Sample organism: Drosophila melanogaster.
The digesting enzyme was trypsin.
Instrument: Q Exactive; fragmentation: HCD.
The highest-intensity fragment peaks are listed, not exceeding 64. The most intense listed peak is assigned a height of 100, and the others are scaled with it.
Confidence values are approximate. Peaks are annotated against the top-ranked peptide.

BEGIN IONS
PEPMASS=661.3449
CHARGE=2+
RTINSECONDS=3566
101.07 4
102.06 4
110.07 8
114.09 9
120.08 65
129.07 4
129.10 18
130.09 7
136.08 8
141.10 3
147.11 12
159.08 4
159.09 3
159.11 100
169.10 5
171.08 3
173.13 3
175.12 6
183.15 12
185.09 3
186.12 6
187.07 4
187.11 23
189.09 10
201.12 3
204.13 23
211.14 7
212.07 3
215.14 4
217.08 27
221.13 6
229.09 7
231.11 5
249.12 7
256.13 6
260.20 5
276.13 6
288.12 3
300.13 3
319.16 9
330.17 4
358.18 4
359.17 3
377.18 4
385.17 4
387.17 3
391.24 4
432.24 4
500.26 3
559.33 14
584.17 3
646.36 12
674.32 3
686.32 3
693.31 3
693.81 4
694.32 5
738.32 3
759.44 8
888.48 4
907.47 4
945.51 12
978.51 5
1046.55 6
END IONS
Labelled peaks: 147.11 [y1] | 260.20 [y2] | 391.24 [y3] | 559.33 [y5] | 646.36 [y6] | 759.44 [y7] | 888.48 [y8] | 945.51 [y9] | 1046.55 [y10] | 129.07 [b2] | 276.13 [b3] | 377.18 [b4] | 129.10 [y1-H2O] | 130.09 [y1-NH3] | 359.17 [b4-H2O] | 101.07 [a2] | 256.13 [int SPA] | 330.17 [int EIS] | 387.17 [int SPAM] | 102.06 [Imm-E] | 120.08 [Imm-F]
Putative peptide: GAFTGEISPAMLK
P(correct): 0.99
Modified residues: none | Calculated monoisotopic mass: 1320.6748 Da | Precursor error: +0.4 ppm | Intensity explained: 36% | Bond coverage: 10 of 12 | Source protein: Triosephosphate isomerase (Tpi, P29613) | Protein positions: 71-83 | Protein's organism: Drosophila melanogaster | Precursor neutral mass: 1320.675 Da | Stretches of unproven order: G1-A2, P9-A10